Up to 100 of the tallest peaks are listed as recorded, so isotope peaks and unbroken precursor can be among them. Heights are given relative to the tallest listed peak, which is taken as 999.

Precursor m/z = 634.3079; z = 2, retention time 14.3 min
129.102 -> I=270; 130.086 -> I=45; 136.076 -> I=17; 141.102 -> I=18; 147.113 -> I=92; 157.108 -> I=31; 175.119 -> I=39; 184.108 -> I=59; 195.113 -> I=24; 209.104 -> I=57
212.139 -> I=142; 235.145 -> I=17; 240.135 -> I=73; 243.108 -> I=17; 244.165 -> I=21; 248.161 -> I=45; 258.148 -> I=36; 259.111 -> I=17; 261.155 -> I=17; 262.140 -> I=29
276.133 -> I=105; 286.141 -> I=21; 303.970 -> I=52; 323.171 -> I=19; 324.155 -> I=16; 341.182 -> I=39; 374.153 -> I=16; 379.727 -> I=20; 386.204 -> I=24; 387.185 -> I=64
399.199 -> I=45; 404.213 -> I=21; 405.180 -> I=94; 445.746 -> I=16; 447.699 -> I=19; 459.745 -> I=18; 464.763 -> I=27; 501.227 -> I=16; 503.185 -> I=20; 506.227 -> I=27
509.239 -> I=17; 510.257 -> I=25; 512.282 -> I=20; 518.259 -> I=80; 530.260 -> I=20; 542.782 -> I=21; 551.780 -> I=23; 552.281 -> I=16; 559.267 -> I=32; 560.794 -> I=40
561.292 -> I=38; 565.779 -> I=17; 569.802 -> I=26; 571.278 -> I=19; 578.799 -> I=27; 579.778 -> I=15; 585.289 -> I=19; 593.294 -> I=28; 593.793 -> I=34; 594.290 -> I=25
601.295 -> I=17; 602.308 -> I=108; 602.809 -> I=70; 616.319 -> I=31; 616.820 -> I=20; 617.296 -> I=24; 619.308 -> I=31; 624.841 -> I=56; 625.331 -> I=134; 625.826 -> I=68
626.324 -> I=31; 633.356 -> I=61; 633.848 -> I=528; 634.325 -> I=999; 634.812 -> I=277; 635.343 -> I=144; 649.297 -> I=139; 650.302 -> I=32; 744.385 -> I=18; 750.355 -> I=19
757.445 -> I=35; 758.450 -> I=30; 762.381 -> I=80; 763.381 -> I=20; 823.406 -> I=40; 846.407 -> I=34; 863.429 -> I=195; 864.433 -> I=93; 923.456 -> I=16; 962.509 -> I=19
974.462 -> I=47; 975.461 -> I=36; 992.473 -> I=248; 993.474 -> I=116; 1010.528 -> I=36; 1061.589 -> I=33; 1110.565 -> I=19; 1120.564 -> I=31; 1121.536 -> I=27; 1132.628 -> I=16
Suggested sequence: M(ox)KETIMNQEK (very high)
Formula: C51H90N14O19S2
Calculated mass: 1266.5948 Da
Precursor mass error: +5.1 ppm
Backbone bonds with an ion: 7 of 9
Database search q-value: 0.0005
Taxon: Homo sapiens
Precursor neutral mass: 1266.601 Da
Termini: one end was not made by the enzyme
Order taken from the database: K2-E3, Q8-E9
Explained peaks: {"129.102": "y_1-H2O", "863.429": "y_7", "212.139": "b_2-CH4SO", "649.297": "y_5", "602.308": "precursor-CH4SO++", "405.180": "b_3", "864.433": "y_7 iso1", "147.113": "y_1", "518.259": "y_4", "762.381": "y_6", "602.809": "precursor-CH4SO++ iso1", "387.185": "y_3-NH3", "130.086": "y_1-NH3", "560.794": "y_9++", "341.182": "b_3-CH4SO", "561.292": "y_9++ iso1", "258.148": "y_2-H2O", "846.407": "y_7-NH3", "650.302": "y_5 iso1", "619.308": "b_5", "1120.564": "y_9", "506.227": "b_4", "386.204": "y_3-H2O", "551.780": "y_9-H2O++", "404.213": "y_3", "763.381": "y_6 iso1", "750.355": "b_6", "601.295": "b_5-H2O", "259.111": "b_2-NH3", "552.281": "y_9-H2O++ iso1", "501.227": "y_4-NH3"}

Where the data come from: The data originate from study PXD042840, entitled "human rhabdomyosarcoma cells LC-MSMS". organism=Homo sapiens. Sample conditions: run type: blank. The enzyme used for digestion was trypsin. Instrument: Q Exactive HF; fragmentation: HCD.